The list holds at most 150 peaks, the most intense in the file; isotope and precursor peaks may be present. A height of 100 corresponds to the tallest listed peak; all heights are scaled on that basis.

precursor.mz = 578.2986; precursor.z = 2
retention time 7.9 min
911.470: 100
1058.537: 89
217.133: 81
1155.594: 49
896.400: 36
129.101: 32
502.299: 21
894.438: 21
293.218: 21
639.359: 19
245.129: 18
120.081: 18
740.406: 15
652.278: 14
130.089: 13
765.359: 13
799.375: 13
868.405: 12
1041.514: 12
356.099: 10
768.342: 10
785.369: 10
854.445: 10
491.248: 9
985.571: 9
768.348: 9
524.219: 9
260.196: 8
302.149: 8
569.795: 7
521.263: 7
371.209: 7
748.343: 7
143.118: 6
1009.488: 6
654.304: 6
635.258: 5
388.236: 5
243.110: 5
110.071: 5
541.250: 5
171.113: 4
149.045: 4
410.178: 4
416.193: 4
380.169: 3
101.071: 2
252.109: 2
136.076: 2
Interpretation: PFGNTHNQLK, confident
Molecular formula: C51H78N16O15
Precursor mass error: -0.5 ppm
Explained intensity: 77%
Backbone bonds with an ion: 9 of 9
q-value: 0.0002
Source protein: creatine kinase (CKB, A0AAD8CGR3)
Location: 2-11
Observed mass: 1154.583 Da
Residues the ladder does not order: none
Peak identities:
  260.196 y2
  502.299 y4
  639.359 y5
  740.406 y6
  854.445 y7
  911.470 y8
  1058.537 y9
  245.129 b2
  302.149 b3
  416.193 b4
  654.304 b6
  768.342 b7
  896.400 b8
  1009.488 b9
  129.101 y1-H2O
  894.438 y8-NH3
  1041.514 y9-NH3
  521.263 y9-NH3++
  217.133 a2
  868.405 a8
  1155.594 p
  243.110 internal NQ
  252.109 internal HN
  380.169 internal HNQ
  410.178 internal GNTH
  101.071 imm(Q)
  110.071 imm(H)
  120.081 imm(F)

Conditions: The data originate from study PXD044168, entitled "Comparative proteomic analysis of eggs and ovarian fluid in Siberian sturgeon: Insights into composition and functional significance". The biological material was derived from Acipenser baerii. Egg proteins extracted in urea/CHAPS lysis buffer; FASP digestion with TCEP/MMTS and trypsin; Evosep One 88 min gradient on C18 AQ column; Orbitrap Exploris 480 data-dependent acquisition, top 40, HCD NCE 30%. enzyme=trypsin. Note that the instrument was Orbitrap Exploris 480.